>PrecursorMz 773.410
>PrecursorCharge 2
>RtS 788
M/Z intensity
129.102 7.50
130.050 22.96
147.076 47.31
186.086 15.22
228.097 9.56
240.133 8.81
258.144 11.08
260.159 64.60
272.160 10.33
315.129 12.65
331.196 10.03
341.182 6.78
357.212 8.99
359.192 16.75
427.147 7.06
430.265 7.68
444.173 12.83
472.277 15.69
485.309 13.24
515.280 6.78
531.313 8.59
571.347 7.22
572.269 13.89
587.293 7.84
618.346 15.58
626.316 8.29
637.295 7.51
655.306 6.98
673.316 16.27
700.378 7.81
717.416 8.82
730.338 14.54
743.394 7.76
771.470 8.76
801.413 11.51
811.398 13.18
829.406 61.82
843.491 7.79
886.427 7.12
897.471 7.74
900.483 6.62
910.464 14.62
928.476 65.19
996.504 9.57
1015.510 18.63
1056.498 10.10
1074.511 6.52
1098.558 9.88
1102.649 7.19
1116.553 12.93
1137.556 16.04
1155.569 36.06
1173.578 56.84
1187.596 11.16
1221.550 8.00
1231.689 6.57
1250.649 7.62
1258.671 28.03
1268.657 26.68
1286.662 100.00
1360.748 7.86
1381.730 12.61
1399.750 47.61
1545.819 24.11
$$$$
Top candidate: SQEEKAGVVSTGLIQ 98%
Mods: none
Chemical formula: C65H112N18O25
Calculated mass: 1544.8046 Da
Share of listed intensity explained: 73%
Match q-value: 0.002
From protein: HLA class II histocompatibility antigen, DR beta 5 chain (HLA-DRB5, Q30154)
Residues: 164-178
Protein's organism: Homo sapiens
Labelled peaks:
130.050 → y1-NH3
147.076 → y1
240.133 → int EK-H2O
258.144 → int EK
260.159 → y2
272.160 → int TGL
359.192 → int STGL
430.265 → y4
531.313 → y5
587.293 → b12++
618.346 → y6
655.306 → b6-H2O
673.316 → b6
700.378 → b14++
717.416 → y7
730.338 → b7
801.413 → a8
811.398 → b8-H2O
829.406 → b8
900.483 → a9
910.464 → b9-H2O
928.476 → b9
1015.510 → b10
1116.553 → b11
1155.569 → b12-H2O
1173.578 → b12
1258.671 → a13
1268.657 → b13-H2O
1286.662 → b13
1381.730 → b14-H2O
1399.750 → b14
1545.819 → p

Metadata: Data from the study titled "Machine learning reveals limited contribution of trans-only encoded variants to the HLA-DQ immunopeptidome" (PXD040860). This sample is of Homo sapiens origin. The analysis was done without digesting the sample with a protease. Acquired on TripleTOF 5600.